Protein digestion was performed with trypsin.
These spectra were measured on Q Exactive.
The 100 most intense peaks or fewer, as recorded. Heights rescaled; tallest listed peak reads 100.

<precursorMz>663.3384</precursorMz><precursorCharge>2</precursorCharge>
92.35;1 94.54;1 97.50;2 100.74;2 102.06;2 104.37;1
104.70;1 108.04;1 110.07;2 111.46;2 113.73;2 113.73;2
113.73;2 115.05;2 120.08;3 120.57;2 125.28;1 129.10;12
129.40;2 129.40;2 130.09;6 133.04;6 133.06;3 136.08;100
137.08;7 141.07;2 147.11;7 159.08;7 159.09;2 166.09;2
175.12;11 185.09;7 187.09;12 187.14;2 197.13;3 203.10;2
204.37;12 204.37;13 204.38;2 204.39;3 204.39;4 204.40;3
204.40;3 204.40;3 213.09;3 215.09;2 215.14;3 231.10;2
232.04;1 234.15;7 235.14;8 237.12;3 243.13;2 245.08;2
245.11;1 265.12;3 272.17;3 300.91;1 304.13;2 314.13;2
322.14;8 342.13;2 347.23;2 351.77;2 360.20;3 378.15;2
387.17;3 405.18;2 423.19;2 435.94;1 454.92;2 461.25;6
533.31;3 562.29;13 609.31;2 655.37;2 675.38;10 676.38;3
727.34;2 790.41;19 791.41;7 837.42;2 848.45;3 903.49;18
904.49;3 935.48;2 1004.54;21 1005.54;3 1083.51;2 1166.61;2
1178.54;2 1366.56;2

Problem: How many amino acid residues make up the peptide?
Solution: Residue count: 12.

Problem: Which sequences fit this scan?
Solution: TGYTLDITTGQR
Reliability: secure, 99%

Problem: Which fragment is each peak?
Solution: imm(Y) at 136.08, imm(Y) 13C at 137.08, b(2)-H2O at 141.07, b(2) at 159.08, y(1) at 175.12, TT-H2O internal at 185.09, TL-CO internal at 187.14, TL-H2O internal at 197.13, TT internal at 203.10, TL internal at 215.14, YT-CO internal at 237.12, YT internal at 265.12, b(3)-H2O at 304.13, b(3) at 322.14, y(3) at 360.20, b(4)-H2O at 405.18, b(4) at 423.19, y(4) at 461.25, y(5) at 562.29, y(6) at 675.38, y(6) 13C at 676.38, y(7) at 790.41, y(7) 13C at 791.41, y(8) at 903.49, y(8) 13C at 904.49, y(9) at 1004.54, y(9) 13C at 1005.54